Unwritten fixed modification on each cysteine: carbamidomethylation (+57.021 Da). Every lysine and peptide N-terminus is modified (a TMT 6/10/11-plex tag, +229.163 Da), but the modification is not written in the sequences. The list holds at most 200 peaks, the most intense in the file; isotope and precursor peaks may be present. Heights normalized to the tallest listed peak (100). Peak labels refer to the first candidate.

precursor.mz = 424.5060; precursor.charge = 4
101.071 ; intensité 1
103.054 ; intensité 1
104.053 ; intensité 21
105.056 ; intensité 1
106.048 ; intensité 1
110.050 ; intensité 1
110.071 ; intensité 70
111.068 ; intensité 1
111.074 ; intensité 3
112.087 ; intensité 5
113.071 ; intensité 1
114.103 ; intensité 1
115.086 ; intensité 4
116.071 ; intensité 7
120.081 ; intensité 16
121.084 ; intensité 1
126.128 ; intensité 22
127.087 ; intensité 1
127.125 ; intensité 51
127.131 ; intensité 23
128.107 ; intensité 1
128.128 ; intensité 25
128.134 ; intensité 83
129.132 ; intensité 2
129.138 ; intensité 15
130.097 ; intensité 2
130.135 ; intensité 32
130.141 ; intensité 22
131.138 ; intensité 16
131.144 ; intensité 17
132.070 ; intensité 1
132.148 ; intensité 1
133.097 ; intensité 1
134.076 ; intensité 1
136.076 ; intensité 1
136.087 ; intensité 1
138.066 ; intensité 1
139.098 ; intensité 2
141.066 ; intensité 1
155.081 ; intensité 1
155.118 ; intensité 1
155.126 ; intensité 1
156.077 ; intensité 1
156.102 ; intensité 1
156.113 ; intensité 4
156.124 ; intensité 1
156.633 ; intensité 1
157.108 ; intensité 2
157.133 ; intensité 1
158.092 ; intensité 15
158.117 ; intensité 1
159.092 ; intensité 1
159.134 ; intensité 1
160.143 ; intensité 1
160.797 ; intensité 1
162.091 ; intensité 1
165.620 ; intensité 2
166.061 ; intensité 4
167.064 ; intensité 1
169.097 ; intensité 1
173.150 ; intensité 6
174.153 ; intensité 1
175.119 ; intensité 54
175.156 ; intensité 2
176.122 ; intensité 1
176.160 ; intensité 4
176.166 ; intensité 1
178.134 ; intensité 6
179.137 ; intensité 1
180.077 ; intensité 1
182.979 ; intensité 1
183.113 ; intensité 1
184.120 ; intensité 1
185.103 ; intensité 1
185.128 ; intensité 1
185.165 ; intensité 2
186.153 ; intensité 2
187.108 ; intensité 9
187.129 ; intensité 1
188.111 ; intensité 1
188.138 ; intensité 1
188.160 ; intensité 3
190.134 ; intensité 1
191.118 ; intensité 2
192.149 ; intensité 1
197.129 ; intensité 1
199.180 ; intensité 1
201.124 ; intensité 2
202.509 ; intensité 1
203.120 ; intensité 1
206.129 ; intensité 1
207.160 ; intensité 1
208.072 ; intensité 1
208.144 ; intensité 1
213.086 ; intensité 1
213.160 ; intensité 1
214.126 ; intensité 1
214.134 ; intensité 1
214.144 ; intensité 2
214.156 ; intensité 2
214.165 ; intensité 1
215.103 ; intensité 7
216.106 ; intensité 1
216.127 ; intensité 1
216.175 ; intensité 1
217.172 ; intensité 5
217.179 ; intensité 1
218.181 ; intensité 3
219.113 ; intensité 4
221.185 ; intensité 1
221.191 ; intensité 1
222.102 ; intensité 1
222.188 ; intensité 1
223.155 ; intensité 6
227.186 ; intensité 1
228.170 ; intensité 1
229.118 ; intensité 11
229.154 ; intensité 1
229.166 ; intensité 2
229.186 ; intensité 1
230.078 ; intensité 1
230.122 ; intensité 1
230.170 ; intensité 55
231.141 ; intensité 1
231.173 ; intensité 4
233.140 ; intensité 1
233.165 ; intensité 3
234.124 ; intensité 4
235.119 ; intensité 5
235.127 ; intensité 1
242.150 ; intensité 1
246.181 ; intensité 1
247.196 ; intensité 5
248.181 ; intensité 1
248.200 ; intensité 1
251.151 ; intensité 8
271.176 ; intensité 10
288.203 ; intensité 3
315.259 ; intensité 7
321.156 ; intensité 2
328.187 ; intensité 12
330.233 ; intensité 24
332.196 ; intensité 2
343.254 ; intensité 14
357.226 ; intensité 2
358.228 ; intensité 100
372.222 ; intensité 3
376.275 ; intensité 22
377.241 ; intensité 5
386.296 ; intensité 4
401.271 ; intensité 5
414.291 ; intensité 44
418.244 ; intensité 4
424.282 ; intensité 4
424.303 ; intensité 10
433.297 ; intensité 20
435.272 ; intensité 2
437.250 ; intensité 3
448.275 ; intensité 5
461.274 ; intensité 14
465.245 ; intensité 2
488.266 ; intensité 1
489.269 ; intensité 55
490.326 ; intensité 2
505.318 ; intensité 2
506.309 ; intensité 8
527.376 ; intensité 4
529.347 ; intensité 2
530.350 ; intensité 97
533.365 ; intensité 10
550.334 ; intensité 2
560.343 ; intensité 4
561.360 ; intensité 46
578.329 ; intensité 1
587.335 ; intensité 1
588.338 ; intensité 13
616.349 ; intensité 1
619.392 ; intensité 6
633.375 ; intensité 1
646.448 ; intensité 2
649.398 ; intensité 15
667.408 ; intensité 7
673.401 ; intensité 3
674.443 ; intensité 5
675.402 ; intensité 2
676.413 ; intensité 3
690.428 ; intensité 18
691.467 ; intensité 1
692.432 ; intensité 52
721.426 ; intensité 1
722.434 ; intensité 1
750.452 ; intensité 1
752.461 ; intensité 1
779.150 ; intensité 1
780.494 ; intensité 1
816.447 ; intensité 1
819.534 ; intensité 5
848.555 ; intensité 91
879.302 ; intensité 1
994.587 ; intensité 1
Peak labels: 376.28: y1 | 433.30: y2 | 530.35: y3 | 667.41: y4 | 780.49: y5 | 994.59: y7 | 358.23: b1 | 489.27: b2 | 588.34: b3 | 816.45: b5 | 649.40: y4-H2O | 330.23: a1 | 461.27: a2 | 560.34: a3 | 328.19: VID internal | 465.25: DVLH internal | 101.07: imm(Q) | 104.05: imm(M) | 110.07: imm(H) | 230.17: cleaved tag | 126.13: tag reporter | 127.13: tag reporter | 127.13: tag reporter | 128.13: tag reporter | 128.13: tag reporter | 129.13: tag reporter | 129.14: tag reporter | 130.14: tag reporter | 130.14: tag reporter | 131.14: tag reporter | 131.14: tag reporter | 105.06: imm(M) isotope | 111.07: imm(H) isotope | 132.15: tag reporter isotope | 231.17: cleaved tag isotope
Assignment: QMVIDVLHPGK - 99%
Modifications: only the fixed ones | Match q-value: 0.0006 | Source protein: Small ribosomal subunit protein eS24 (RPS24, P62847) | Residues: 22-32 | Taxon: Homo sapiens | Measured neutral mass: 1693.995 Da | Residues whose order the peaks leave open: none

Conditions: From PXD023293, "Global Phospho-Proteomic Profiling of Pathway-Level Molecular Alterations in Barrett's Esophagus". Sample source (organism): Homo sapiens. Conditions of this sample: material: esophageal biopsy; multiplexed: Barrett's esophagus, paired adjacent normal and non-Barrett's control biopsies. The protease here was trypsin. Acquisition instrument: Q Exactive HF-X. These are deconvoluted peaks, so an ion of higher charge, the precursor included, can appear at its 1+ m/z.